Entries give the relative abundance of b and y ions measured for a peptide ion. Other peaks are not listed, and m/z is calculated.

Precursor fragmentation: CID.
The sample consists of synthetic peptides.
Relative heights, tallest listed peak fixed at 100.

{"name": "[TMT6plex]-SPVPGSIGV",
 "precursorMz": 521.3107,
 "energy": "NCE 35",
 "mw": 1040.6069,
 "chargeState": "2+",
 "ms2": {"175.1077": [2, "y2"],"288.1918": [5, "y3"],"375.2238": [1, "y4"],"414.2550": [3, "b2"],"432.2453": [1, "y5"],"529.2980": [100, "y6"],"667.3976": [2, "b5"],"725.4192": [1, "y8"],"754.4297": [13, "b6"],"867.5137": [8, "b7"],"924.5352": [2, "b8"]}}

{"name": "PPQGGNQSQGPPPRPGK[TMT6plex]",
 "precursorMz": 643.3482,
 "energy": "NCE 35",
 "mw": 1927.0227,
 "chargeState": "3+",
 "ms2": {"323.1714": [3, "b3"],"376.2757": [5, "y1"],"380.1928": [3, "b4"],"392.2556": [3, "y5^2+"],"437.2143": [3, "b5"],"440.7820": [11, "y6^2+"],"489.3083": [19, "y7^2+"],"517.8190": [34, "y8^2+"],"530.3500": [16, "y3"],"551.2573": [6, "b6"],"581.8483": [19, "y9^2+"],"625.3644": [100, "y10^2+"],"679.3158": [5, "b7"],"686.4510": [2, "y4"],"689.3936": [8, "y11^2+"],"699.8473": [6, "b14^2+"],"746.4151": [8, "y12^2+"],"748.3737": [3, "b15^2+"],"766.3478": [3, "b8"],"774.9258": [13, "y13^2+"],"776.8844": [5, "b16^2+"],"783.5038": [2, "y5"],"803.4366": [58, "y14^2+"],"867.4659": [31, "y15^2+"],"880.5566": [3, "y6"],"894.4064": [3, "b9"],"915.9922": [19, "y16^2+"],"951.4279": [3, "b10"],"977.6094": [3, "y7"],"1048.4806": [2, "b11"]}}

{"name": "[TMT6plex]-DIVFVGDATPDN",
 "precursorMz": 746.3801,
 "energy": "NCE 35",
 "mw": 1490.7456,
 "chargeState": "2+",
 "ms2": {"248.0877": [2, "y2"],"345.1405": [50, "y3"],"446.1881": [13, "y4"],"458.2812": [100, "b2"],"517.2253": [2, "y5"],"557.3496": [58, "b3"],"632.2522": [10, "y6"],"689.2737": [35, "y7"],"704.4180": [10, "b4"],"788.3421": [7, "y8"],"803.4865": [18, "b5"],"860.5079": [2, "b6"],"935.4105": [12, "y9"],"975.5349": [3, "b7"],"1034.4789": [5, "y10"],"1046.5720": [18, "b8"],"1147.5630": [95, "y11"],"1244.6724": [3, "b10"]}}

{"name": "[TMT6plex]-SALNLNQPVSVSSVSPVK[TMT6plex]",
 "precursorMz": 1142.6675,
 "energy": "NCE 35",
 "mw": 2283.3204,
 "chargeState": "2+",
 "ms2": {"376.2757": [19, "y1"],"388.2393": [7, "b2"],"475.3441": [3, "y2"],"501.3234": [14, "b3"],"572.3969": [42, "y3"],"615.3663": [26, "b4"],"659.4290": [50, "y4"],"728.4504": [22, "b5"],"758.4974": [7, "y5"],"842.4933": [34, "b6"],"845.5294": [15, "y6"],"932.5614": [48, "y7"],"970.5519": [100, "b7"],"1031.6299": [14, "y8"],"1067.6046": [4, "b8"],"1118.6619": [36, "y9"],"1166.6731": [20, "b9"],"1217.7302": [4, "y10"],"1253.7051": [11, "b10"],"1314.7831": [96, "y11"],"1352.7736": [14, "b11"],"1439.8055": [6, "b12"],"1442.8416": [10, "y12"],"1526.8376": [5, "b13"],"1556.8845": [18, "y13"],"1625.9060": [12, "b14"],"1669.9686": [5, "y14"],"1712.9380": [15, "b15"],"1784.0115": [5, "y15"],"1897.0956": [2, "y16"],"1909.0592": [8, "b17"],"1968.1327": [1, "y17"]}}

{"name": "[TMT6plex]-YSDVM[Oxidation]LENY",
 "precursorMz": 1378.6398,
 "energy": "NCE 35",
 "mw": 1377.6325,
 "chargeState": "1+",
 "ms2": {"393.2336": [2, "b1"],"480.2656": [7, "b2"],"595.2925": [100, "b3"],"685.2861": [1, "y5"],"694.3609": [56, "b4"],"841.3963": [37, "b5"],"954.4804": [42, "b6"],"986.4135": [2, "y8"],"1083.5229": [100, "b7"],"1197.5659": [82, "b8"]}}

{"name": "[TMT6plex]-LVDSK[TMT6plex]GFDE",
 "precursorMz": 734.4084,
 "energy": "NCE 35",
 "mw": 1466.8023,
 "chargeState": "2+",
 "ms2": {"343.2543": [7, "b1"],"442.3227": [5, "b2"],"501.3234": [5, "b5^2+"],"529.8342": [3, "b6^2+"],"557.3496": [40, "b3"],"603.3683": [8, "b7^2+"],"644.3817": [1, "b4"],"660.8818": [100, "b8^2+"],"824.4351": [1, "y5"],"911.4672": [36, "y6"],"1026.4941": [7, "y7"],"1125.5625": [8, "y8"]}}

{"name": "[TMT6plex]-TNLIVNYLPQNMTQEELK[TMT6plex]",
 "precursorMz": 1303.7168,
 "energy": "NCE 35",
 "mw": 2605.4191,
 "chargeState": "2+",
 "ms2": {"376.2757": [2, "y1"],"445.2608": [5, "b2"],"489.3598": [3, "y2"],"558.3448": [15, "b3"],"618.4024": [3, "y3"],"671.4290": [26, "b4"],"747.4450": [4, "y4"],"770.4974": [19, "b5"],"875.5035": [3, "y5"],"884.5403": [24, "b6"],"976.5513": [5, "y6"],"1047.6036": [44, "b7"],"1107.5917": [5, "y7"],"1160.6876": [63, "b8"],"1221.6346": [7, "y8"],"1257.7405": [1, "b9"],"1349.6932": [3, "y9"],"1385.7991": [1, "b10"],"1446.7460": [100, "y10"],"1499.8419": [1, "b11"],"1559.8301": [22, "y11"],"1630.8824": [2, "b12"],"1722.8934": [7, "y12"],"1836.9363": [15, "y13"],"1859.9886": [2, "b14"],"1936.0048": [12, "y14"],"1989.0312": [1, "b15"]}}

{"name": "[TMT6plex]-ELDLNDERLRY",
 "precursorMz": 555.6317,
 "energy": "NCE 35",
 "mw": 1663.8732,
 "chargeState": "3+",
 "ms2": {"304.1874": [12, "y4^2+"],"338.1823": [2, "y2"],"368.7086": [100, "y5^2+"],"426.2221": [2, "y6^2+"],"451.2664": [5, "y3"],"472.2969": [4, "b2"],"539.7856": [90, "y8^2+"],"587.3238": [65, "b3"],"607.3674": [2, "y4"],"653.8411": [2, "y10^2+"],"664.3564": [2, "b9^2+"],"700.4079": [5, "b4"],"814.4508": [2, "b5"],"929.4777": [39, "b6"],"1058.5204": [2, "b7"]}}

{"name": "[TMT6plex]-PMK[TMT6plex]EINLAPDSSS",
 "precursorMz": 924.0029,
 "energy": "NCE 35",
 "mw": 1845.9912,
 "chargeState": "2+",
 "ms2": {"458.2635": [2, "b2"],"492.1936": [21, "y5"],"563.2308": [7, "y6"],"586.3491": [34, "b6^2+"],"642.8911": [52, "b7^2+"],"676.3148": [3, "y7"],"678.4097": [100, "b8^2+"],"726.9361": [2, "b9^2+"],"784.4495": [69, "b10^2+"],"815.5214": [4, "b3"],"827.9656": [15, "b11^2+"],"871.4816": [29, "b12^2+"],"944.5640": [6, "b4"],"1057.6479": [8, "b5"],"1171.6909": [9, "b6"],"1284.7750": [15, "b7"],"1355.8121": [41, "b8"]}}

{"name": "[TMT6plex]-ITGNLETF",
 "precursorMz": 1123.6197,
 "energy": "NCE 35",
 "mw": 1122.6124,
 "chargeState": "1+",
 "ms2": {"343.2543": [7, "b1"],"444.3019": [7, "b2"],"501.3234": [6, "b3"],"615.3663": [32, "b4"],"728.4504": [36, "b5"],"781.3727": [4, "y7"],"857.4930": [100, "b6"],"958.5406": [68, "b7"]}}

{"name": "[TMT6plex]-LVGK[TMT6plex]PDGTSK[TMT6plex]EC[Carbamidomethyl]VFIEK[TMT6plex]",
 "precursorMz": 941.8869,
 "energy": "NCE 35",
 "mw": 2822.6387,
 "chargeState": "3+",
 "ms2": {"343.2543": [11, "b1"],"376.2757": [16, "y1"],"428.8047": [2, "b4^2+"],"442.3227": [3, "b2"],"477.3311": [1, "b5^2+"],"499.3441": [4, "b3"],"505.3183": [8, "y2"],"534.8445": [26, "b6^2+"],"577.3099": [1, "y7^2+"],"613.8791": [2, "b8^2+"],"618.4024": [3, "y3"],"755.9388": [6, "y8^2+"],"765.4708": [8, "y4"],"799.4548": [12, "y9^2+"],"836.0240": [3, "b10^2+"],"849.9787": [5, "y10^2+"],"856.6021": [30, "b4"],"864.5392": [8, "y5"],"878.4894": [100, "y11^2+"],"900.5453": [36, "b11^2+"],"953.6548": [3, "b5"],"980.5607": [2, "b12^2+"],"984.5292": [34, "y13^2+"],"1024.5698": [11, "y6"],"1030.0948": [10, "b13^2+"],"1068.6818": [43, "b6"],"1103.6290": [13, "b14^2+"],"1125.7032": [3, "b7"],"1153.6124": [2, "y7"],"1160.1711": [6, "b15^2+"],"1191.6689": [8, "y15^2+"],"1224.6924": [22, "b16^2+"],"1241.2031": [21, "y16^2+"],"1313.7830": [2, "b9"],"1597.9023": [2, "y9"],"1671.0408": [1, "b10"],"1755.9716": [10, "y11"]}}

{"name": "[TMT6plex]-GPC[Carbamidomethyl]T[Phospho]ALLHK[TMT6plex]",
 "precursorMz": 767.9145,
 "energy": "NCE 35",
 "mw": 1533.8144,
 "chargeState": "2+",
 "ms2": {"287.1917": [7, "b1"],"376.2757": [59, "y1"],"405.7736": [1, "y5^2+"],"496.2806": [4, "y6^2+"],"513.3347": [38, "y2"],"544.2751": [11, "b3"],"576.2959": [8, "y7^2+"],"580.2803": [22, "b8^2+"],"624.8223": [13, "y8^2+"],"626.4187": [31, "y3"],"725.2891": [34, "b4"],"739.5027": [100, "y4"],"796.3262": [6, "b5"],"810.5399": [68, "y5"],"909.4103": [18, "b6"],"991.5539": [5, "y6"],"1022.4943": [19, "b7"],"1151.5846": [5, "y7"],"1159.5532": [21, "b8"],"1248.6373": [5, "y8"]}}

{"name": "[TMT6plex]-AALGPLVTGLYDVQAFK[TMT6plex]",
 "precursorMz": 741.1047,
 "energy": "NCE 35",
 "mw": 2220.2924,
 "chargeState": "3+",
 "ms2": {"372.2444": [3, "b2"],"376.2757": [51, "y1"],"485.3285": [11, "b3"],"523.3442": [100, "y2"],"542.3500": [5, "b4"],"550.3029": [16, "y7^2+"],"594.3813": [51, "y3"],"606.8449": [3, "y8^2+"],"685.8795": [3, "y10^2+"],"722.4398": [43, "y4"],"752.4868": [14, "b6"],"821.5082": [8, "y5"],"851.5552": [86, "b7"],"936.5352": [16, "y6"],"952.6029": [11, "b8"],"1009.6243": [8, "b9"],"1099.5985": [8, "y7"],"1122.7084": [11, "b10"],"1400.7987": [3, "b12"],"1499.8671": [3, "b13"]}}